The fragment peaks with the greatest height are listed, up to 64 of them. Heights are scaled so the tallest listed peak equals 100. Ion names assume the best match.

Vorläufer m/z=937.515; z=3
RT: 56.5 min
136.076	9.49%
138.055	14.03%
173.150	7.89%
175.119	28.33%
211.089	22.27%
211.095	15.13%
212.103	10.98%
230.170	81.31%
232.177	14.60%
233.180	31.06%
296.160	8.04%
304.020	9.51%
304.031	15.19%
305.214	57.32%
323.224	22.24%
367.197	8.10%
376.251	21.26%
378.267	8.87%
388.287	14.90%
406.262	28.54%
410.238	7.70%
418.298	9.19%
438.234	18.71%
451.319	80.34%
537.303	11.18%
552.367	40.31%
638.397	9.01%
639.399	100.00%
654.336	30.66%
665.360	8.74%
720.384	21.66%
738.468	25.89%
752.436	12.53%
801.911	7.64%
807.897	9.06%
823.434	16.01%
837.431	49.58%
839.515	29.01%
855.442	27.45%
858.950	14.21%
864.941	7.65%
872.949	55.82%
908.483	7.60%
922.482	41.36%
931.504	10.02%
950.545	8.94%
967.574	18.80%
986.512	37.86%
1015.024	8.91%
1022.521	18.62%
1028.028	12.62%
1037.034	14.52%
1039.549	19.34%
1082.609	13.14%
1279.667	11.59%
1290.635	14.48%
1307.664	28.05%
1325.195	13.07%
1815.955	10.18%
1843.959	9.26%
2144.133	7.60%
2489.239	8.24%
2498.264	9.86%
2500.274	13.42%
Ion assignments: 451.32 = y1; 552.37 = y2; 639.40 = y3; 738.47 = y4; 839.52 = y5; 967.57 = y6; 752.44 = y12^2; 406.26 = b1; 720.38 = b4; 1039.55 = b6; 1307.66 = b9; 654.34 = b9^2; 801.91 = b12^2; 837.43 = b13^2; 872.95 = b14^2; 1843.96 = b15; 922.48 = b15^2; 986.51 = b16^2; 1037.03 = b17^2; 950.55 = y6-17; 1022.52 = b6-17; 1290.64 = b9-17; 1028.03 = b17-18^2; 378.27 = a1; 1279.67 = a9; 1815.96 = a15; 931.50 = parent-18^3; 212.10 = int(NP); 296.16 = int(PPT); 367.20 = int(PPTA); 438.23 = int(PPTAA); 537.30 = int(PPTAAV); 136.08 = imm(Y); 305.21 = intact tag
Proposed sequence: (tmtpro)-TGQEYRPGNPPTAAVQTVSTK(tmtpro)
Chance of being right: 99%
Theoretical neutral mass: 2809.5220 Da; Matched intensity: 64%; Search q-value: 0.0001; Measured neutral mass: 2809.523 Da

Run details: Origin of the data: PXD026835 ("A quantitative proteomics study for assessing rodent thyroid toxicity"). Organism of origin: Rattus norvegicus. Conditions of this sample: strain: Wistar (RjHan:WI), male; material: liver; fraction: 2. The proteins had been digested by trypsin. Fragmentation: HCD; instrument: Q Exactive HF.